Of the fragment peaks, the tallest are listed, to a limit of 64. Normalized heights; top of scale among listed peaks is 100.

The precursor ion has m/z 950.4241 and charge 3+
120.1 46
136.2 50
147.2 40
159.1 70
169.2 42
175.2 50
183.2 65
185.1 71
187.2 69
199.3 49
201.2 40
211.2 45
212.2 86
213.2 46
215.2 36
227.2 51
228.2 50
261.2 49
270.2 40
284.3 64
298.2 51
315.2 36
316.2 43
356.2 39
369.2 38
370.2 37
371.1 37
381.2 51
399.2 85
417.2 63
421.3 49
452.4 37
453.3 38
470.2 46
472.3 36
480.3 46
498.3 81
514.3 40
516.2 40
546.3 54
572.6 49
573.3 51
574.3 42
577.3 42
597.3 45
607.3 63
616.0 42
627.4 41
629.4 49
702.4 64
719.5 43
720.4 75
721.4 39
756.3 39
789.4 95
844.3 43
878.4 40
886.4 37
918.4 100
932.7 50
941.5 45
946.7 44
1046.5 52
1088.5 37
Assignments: 175.2 y1 +R; 417.2 y4 +GAN; 546.3 y5 +E; 702.4 y7 +GV; 789.4 y8 +S; 918.4 y9 +E; 1046.5 y10 +Q; 261.2 b2 +LF; 844.3 b7; 941.5 b8 +P; 399.2 y4-H2O; 120.1 immonium F; 159.1 immonium W
Proposed sequence: LFMM(+15.99)FASPADM(+15.99)TLEWQESGVEGANR (confidence 0.45); alternatively LFM(+15.99)M(+15.99)FASPADMTLEWQESGVEGANR (confidence 0.25); alternatively LFM(+15.99)MFASPADM(+15.99)TLEWQESGVEGANR (confidence 0.20)
Neutral mass: 2848.250 Da

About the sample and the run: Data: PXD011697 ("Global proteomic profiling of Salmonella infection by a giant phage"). The sample: organism: Salmonella enterica serovar Typhimurium; material: cells; medium: M9CA medium with glucose. Enzyme: trypsin. The mass spectrometer was Orbitrap Fusion Lumos. Fragment tolerance: 0.5 m/z.